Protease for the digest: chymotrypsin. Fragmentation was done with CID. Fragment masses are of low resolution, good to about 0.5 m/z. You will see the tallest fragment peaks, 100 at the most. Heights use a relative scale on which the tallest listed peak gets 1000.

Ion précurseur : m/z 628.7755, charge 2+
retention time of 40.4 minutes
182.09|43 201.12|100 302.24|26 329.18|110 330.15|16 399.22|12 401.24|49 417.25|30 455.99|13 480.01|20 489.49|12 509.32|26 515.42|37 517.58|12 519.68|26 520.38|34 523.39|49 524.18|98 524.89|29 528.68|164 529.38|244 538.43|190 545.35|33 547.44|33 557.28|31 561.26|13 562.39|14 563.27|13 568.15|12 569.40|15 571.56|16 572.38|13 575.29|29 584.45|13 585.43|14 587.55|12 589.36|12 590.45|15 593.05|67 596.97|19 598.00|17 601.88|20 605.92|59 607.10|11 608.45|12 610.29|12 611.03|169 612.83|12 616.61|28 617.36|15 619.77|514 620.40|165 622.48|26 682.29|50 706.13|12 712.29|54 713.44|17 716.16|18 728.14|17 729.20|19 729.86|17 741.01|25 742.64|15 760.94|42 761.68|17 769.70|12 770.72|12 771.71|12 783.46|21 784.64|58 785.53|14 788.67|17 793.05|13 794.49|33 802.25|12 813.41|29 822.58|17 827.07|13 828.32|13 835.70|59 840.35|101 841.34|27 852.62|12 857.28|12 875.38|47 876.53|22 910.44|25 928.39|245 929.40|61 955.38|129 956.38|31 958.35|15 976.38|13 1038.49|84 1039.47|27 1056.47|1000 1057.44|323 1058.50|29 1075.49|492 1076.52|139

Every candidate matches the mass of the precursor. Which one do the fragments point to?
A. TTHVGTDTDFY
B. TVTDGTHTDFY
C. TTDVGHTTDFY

(B)

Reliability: confident
Interpreted peaks:
ion	m/z
y9+	1056.47
precursor-H2O++	619.77
b10+	1075.49
y9+ 13C	1057.44
b9+	928.39
b10++	538.43
y9++	528.68
b10+ 13C	1076.52
y8+	955.38
y2+	329.18
y7+	840.35
b2+	201.12
y9-H2O+	1038.49
b9+ 13C	929.40
b7+	712.29
y5+	682.29
y1+	182.09
y4+	545.35
y8+ 13C	956.38
b6-H2O+	557.28
b4+	417.25
b8+	813.41
b6+	575.29
y9-H2O+ 13C	1039.47
y7+ 13C	841.34
b3+	302.24
b9-H2O+	910.44
y6+	783.46
b7+ 13C	713.44